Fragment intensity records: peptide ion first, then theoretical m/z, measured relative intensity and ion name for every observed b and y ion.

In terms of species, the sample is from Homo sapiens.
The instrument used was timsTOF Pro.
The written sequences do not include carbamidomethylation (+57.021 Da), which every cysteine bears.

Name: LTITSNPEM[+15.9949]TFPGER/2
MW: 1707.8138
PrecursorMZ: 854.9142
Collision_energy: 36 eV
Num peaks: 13
429.271 65 b4
458.236 55 y4
516.303 100 b5
605.304 50 y5
630.346 73 b6
706.352 46 y6
853.387 65 y7
982.430 77 y8
1079.483 84 y9
1193.526 46 y10
1251.593 67 b11
1280.558 55 y11
1381.605 9 y12

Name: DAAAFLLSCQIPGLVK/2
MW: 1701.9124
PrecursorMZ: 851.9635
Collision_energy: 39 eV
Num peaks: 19
246.181 47 y2
258.108 30 b3
329.146 56 b4
416.287 65 y4
476.214 100 b5
513.340 84 y5
589.298 44 b6
626.424 69 y6
702.382 56 b7
754.482 48 y7
789.414 30 b8
914.513 65 y8
949.445 30 b9
1001.545 37 y9
1077.503 11 b10
1114.629 22 y10
1190.587 41 b11
1227.713 31 y11
1374.781 34 y12

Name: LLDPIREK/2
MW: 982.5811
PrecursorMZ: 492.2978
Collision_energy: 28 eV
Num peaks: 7
227.175 24 b2
342.202 47 b3
432.257 22 y3
545.341 33 y4
642.393 100 y5
757.420 75 y6
870.504 76 y7

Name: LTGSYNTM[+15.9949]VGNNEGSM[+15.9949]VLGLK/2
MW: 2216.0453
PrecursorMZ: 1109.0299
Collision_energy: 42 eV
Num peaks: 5
317.218 62 y3
636.299 100 b6
737.346 90 b7
983.450 32 b9
1234.610 89 y12

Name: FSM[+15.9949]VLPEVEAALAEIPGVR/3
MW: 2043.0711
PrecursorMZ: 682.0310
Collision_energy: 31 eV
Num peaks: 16
428.262 73 y4
481.212 93 b4
541.346 87 y5
594.296 54 b5
670.388 37 y6
691.348 26 b6
741.425 100 y7
782.441 62 y15 2+
820.391 86 b7
854.509 70 y8
919.459 58 b8
925.547 35 y9
996.584 43 y10
1119.539 22 b10
1125.626 11 y11
1190.576 49 b11

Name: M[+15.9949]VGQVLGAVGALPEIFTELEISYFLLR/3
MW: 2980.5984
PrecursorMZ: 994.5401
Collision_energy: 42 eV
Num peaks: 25
247.111 64 b2
288.203 76 y2
401.287 32 y3
432.191 32 b4
531.260 67 b5
548.355 58 y4
644.344 63 b6
692.380 63 y11 2+
701.365 60 b7
711.419 100 y5
772.402 23 b8
798.451 31 y6
822.456 67 y13 2+
871.471 33 b9
886.977 38 y14 2+
911.535 68 y7
928.492 67 b10
935.503 56 y15 2+
999.529 32 b11
1040.578 46 y8
1112.613 33 b12
1153.662 24 y9
1282.704 49 y10
1338.709 39 b14
1383.752 50 y11

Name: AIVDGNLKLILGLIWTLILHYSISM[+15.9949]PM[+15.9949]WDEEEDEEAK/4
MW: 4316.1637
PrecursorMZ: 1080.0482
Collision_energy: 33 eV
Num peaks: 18
347.193 41 y3
570.288 46 b6
591.262 14 y5
660.916 100 b13 2+
720.305 70 y6
762.296 64 y12 2+
861.022 54 b16 2+
879.329 99 y14 2+
935.872 46 y15 2+
974.106 74 b18 2+
979.388 33 y16 2+
1093.417 34 y9
1224.225 62 b22 2+
1279.496 6 y10
1299.075 44 y21 2+
1426.531 13 y11
1523.584 13 y12
1670.620 30 y13

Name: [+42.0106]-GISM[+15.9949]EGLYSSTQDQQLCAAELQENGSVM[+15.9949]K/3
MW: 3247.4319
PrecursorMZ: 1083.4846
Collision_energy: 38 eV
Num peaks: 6
780.356 62 y7
847.398 100 y15 2+
1021.498 69 y9
1083.466 92 b10
1083.494 96 y19 2+
1452.646 51 y13

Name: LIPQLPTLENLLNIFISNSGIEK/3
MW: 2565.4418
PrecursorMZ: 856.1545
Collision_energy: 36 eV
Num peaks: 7
446.261 56 y4
452.287 52 b4
565.371 100 b5
734.368 43 y7
847.452 94 y8
994.520 71 y9
1119.641 34 b10

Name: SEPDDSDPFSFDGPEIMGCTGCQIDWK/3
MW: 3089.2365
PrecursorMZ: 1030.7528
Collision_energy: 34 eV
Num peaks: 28
333.192 39 y2
448.219 71 y3
504.234 90 y8 2+
544.189 81 b5
561.303 75 y4
584.250 47 y9 2+
612.760 77 y10 2+
631.221 94 b6
678.281 45 y11 2+
689.362 45 y5
734.823 43 y12 2+
746.247 39 b7
847.870 81 y14 2+
849.392 87 y6
876.381 87 y15 2+
906.414 56 y7
933.895 53 y16 2+
990.369 54 b9
1007.429 26 y17 2+
1007.461 7 y8
1050.945 37 y18 2+
1077.401 54 b10
1167.492 31 y9
1173.005 100 y20 2+
1224.469 42 b11
1224.514 53 y10
1339.496 63 b12
1355.554 9 y11

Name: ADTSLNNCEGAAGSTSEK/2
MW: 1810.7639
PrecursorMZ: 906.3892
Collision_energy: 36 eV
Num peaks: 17
363.187 93 y3
375.151 56 b4
464.235 66 y4
488.235 62 b5
602.278 100 b6
608.289 90 y6
679.326 50 y7
716.321 50 b7
807.384 62 y9
876.352 63 b8
936.427 21 y10
1005.394 62 b9
1096.458 95 y11
1210.500 60 y12
1324.543 28 y13
1348.543 25 b14
1437.627 59 y14

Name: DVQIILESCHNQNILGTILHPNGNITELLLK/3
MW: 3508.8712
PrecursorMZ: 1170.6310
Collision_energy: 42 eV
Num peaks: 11
373.281 45 y3
456.245 100 b4
486.365 38 y4
682.413 32 b6
811.456 51 b7
867.001 26 y16 2+
898.488 34 b8
1150.097 42 b20 2+
1211.699 39 y11
1348.758 51 y12
1350.219 43 y24 2+

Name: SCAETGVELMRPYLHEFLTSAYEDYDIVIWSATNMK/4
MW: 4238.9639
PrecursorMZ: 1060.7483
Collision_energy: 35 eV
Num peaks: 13
319.107 39 b3
392.196 56 y3
448.150 65 b4
493.244 100 y4
525.276 65 y9 2+
564.281 68 y5
639.332 52 y11 2+
651.313 77 y6
837.392 45 y7
950.476 71 y8
1049.545 49 y9
1110.530 15 y19 2+
1234.555 29 b11